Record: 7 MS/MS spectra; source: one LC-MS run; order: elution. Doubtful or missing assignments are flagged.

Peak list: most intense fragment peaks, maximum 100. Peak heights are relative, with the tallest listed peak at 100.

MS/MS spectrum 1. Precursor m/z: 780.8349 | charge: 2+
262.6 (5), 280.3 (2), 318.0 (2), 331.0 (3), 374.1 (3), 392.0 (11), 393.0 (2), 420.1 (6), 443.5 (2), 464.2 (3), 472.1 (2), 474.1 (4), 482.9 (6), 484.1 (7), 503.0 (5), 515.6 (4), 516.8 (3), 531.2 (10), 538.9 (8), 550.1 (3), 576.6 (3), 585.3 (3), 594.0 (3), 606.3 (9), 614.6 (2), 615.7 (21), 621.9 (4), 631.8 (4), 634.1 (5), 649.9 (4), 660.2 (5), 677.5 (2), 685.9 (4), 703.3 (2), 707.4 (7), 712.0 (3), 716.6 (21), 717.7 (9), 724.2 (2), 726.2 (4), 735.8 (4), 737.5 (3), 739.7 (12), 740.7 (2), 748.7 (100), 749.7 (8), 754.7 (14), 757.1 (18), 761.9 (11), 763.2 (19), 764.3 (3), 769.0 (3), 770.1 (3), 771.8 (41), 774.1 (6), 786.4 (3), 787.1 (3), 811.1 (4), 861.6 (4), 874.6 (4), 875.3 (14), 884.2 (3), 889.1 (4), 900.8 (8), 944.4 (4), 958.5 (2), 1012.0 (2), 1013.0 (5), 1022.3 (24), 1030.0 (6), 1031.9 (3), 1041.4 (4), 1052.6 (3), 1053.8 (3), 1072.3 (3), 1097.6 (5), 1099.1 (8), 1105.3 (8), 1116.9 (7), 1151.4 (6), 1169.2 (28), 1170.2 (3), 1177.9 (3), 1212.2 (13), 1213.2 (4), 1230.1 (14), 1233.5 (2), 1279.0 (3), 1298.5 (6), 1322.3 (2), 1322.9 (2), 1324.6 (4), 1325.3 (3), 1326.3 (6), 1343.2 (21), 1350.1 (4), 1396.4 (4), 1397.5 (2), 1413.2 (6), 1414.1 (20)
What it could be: unknown

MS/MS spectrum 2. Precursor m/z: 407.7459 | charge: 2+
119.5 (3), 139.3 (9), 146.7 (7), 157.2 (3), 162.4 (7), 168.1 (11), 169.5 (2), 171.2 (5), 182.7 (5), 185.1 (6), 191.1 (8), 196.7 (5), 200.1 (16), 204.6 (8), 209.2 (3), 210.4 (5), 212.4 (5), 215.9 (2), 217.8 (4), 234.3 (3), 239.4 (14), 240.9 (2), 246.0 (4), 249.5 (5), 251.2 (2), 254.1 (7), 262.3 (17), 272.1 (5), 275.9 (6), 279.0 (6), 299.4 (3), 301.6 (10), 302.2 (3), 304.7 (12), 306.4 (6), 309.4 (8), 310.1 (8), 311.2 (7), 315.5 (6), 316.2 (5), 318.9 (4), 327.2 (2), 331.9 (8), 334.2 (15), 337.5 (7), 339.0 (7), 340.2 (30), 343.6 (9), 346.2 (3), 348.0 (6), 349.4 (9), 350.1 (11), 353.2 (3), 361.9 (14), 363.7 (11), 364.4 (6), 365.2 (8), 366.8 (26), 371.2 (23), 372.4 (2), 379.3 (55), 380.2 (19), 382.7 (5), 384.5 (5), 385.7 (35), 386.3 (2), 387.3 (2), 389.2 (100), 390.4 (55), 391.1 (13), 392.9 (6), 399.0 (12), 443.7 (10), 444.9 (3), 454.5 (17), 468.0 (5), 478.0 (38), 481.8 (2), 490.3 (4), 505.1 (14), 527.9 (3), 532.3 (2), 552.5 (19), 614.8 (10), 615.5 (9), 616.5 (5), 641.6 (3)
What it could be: unassigned

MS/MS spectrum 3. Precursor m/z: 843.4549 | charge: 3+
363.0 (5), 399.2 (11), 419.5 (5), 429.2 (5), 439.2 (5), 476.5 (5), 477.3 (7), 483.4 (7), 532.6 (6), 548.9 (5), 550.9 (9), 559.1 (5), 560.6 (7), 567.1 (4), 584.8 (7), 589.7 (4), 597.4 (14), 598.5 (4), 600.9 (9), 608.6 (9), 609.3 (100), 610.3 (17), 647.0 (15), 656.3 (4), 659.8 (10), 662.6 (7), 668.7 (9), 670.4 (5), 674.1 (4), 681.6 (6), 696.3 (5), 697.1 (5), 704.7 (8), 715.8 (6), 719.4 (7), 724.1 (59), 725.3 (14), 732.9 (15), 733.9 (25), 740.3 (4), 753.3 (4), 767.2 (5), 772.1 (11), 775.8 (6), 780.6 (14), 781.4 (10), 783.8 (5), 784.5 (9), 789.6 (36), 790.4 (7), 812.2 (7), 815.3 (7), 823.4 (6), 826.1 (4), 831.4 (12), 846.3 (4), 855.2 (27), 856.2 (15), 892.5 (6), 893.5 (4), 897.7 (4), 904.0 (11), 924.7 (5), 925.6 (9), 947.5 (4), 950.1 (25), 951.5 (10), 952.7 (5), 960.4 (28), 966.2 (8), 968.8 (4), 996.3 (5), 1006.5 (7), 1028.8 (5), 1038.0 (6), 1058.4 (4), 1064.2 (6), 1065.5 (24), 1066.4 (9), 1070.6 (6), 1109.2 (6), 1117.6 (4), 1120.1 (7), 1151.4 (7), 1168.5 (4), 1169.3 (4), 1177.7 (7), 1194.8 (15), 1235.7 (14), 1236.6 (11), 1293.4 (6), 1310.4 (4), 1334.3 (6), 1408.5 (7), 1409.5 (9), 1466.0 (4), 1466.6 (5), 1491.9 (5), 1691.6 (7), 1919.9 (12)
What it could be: unidentified

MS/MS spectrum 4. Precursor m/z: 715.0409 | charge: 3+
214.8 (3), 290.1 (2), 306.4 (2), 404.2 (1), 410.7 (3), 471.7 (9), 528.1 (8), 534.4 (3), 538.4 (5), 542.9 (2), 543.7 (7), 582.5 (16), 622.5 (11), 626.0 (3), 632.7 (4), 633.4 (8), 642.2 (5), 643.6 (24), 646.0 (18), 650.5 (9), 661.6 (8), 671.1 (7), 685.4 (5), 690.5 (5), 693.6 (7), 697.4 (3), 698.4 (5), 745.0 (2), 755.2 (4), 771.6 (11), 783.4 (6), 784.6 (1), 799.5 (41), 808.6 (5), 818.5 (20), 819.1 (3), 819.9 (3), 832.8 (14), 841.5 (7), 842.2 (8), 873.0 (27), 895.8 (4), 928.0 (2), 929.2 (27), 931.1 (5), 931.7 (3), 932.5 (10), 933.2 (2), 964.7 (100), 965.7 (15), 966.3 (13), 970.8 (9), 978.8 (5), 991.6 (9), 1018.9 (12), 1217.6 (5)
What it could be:
- TIAIM[Oxidation]PDLHAVM[Oxidation]DWLKEK	0.98
Calculated monoisotopic mass: 2142.0853 Da; Mass error: +7.2 ppm; Protein match: HAD superfamily hydrolase (TIGR01509 family)/HAD superfamily hydrolase (TIGR01549 family) (C8U37_101150, A0A2T5IR54); Order not fixed by the main ion series: T1-I2, A3-I4, L8-M12, D13-K18
Identified fragments: y14+++ 582.5, b6+ 643.6, y11++ 693.6, y13++ 799.5, y6+ 818.5, y14++ 873.0, y16++ 964.7

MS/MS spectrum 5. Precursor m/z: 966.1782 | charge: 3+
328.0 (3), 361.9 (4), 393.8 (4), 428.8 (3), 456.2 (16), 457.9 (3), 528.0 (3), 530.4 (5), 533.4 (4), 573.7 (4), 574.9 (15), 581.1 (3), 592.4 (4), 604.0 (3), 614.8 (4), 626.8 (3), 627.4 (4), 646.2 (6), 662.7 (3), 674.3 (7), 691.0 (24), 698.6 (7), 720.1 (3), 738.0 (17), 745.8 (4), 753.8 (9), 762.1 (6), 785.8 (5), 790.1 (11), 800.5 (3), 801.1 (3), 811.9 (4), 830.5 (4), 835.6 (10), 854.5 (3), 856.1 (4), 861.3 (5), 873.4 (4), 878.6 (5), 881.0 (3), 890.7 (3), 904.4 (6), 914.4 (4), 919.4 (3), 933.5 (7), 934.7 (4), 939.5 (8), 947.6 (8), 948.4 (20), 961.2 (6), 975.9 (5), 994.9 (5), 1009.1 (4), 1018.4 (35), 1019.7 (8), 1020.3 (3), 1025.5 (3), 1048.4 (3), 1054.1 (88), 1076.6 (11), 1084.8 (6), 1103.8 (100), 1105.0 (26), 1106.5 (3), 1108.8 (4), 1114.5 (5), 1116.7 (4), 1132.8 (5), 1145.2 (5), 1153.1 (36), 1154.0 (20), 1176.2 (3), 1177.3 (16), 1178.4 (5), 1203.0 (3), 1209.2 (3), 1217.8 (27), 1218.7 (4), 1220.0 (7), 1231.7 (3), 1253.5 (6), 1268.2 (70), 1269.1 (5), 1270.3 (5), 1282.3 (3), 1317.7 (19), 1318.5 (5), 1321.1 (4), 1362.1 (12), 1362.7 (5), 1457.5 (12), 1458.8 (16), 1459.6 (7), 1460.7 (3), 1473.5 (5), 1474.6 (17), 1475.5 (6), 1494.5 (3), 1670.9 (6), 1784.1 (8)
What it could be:
- VYVTEVVADNFTLLESKTTTEQRPR	0.99
Calculated monoisotopic mass: 2895.4978 Da; Mass error: +5.2 ppm; Protein match: Single-stranded DNA-binding protein (C8U37_11359, A0A2T5IIM9); Order not fixed by the main ion series: V1-Y2, N10-F11, T12-S16, K17-P24
Identified fragments: b5+ 592.4, y14++ 830.5, b8+ 861.3, a9+ 948.4, y16++ 961.2, y17++ 1018.4, y18++ 1054.1, y19++ 1103.8, y9+ 1116.7, y20++ 1153.1, y21++ 1217.8, y22++ 1268.2, y23++ 1317.7, b24++ 1362.1

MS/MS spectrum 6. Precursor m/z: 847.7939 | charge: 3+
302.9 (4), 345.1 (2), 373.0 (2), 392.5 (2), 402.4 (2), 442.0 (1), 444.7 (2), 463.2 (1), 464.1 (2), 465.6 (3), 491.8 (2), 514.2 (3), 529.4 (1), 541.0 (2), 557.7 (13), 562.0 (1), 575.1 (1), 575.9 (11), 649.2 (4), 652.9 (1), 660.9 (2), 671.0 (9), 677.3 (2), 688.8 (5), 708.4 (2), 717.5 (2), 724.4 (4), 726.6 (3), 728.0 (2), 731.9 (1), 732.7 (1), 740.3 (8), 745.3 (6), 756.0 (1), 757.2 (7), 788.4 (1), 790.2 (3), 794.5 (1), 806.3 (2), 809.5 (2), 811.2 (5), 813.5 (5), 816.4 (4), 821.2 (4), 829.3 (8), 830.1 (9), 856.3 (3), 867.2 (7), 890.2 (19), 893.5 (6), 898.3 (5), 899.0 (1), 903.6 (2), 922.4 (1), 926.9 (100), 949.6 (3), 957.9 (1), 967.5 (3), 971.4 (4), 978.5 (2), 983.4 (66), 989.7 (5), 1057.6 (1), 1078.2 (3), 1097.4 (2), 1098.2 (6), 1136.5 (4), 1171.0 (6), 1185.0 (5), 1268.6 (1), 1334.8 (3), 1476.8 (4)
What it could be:
- SIFDIIGPVM[Oxidation]VGPSSSHTAGALALGK	0.80
Identified fragments: y14++ 649.2, y20++ 926.9, y21++ 983.4, y24++ 1171.0

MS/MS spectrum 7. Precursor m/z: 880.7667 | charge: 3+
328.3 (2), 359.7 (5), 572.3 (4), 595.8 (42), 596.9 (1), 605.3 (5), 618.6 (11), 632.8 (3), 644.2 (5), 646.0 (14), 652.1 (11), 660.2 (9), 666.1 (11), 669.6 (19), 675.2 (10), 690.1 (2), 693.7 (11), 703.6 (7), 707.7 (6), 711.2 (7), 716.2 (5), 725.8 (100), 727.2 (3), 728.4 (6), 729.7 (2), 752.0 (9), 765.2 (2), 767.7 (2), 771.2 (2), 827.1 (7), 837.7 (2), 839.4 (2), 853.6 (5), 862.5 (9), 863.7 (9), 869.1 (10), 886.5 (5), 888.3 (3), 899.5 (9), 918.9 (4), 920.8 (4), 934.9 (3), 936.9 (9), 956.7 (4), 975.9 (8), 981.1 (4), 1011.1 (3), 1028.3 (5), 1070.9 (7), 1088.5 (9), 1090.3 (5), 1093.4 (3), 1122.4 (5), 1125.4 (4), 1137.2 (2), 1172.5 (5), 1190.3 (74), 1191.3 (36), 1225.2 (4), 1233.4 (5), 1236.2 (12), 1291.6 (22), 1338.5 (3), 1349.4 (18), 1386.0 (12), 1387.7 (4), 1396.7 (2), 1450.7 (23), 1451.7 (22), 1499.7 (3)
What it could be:
- ERM[Oxidation]PEGIFIFLTPPDM[Oxidation]TELESR	0.90
Calculated monoisotopic mass: 2639.2611 Da; Mass error: +6.5 ppm; Protein match: Guanylate kinase (gmk, A0A2T5IRI4); Order not fixed by the main ion series: E1-F10, P14-L19, E20-S21
Identified fragments: y10++ 595.8, b10++ 618.6, y11++ 646.0, b11-H2O++ 666.1, b11++ 675.2, y12-H2O++ 693.7, b12++ 725.8, b13-H2O++ 765.2, y9+ 1093.4, b19++ 1125.4, y10+ 1190.3, y10+ iso1 1191.3, b21++ 1233.4, b10+ 1236.2, y11+ 1291.6, b11+ 1349.4, b12+ 1450.7, b12+ iso1 1451.7

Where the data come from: The sample is from Trichococcus patagoniensis. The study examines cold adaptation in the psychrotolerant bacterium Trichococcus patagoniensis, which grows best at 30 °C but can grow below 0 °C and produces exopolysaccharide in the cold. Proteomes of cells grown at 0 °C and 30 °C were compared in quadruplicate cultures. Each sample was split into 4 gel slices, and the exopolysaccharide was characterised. Recorded for this sample: strain: DSM 18806T; material: cells; treatment: growth at 0 °C; extract: French press lysate, in-gel tryptic digest; fraction: gel slice d. Proteins were subjected to digestion with trypsin. The mass spectrometer used was LTQ Orbitrap, with CID as the fragmentation method. MS2 resolution: low (0.5 m/z tolerance).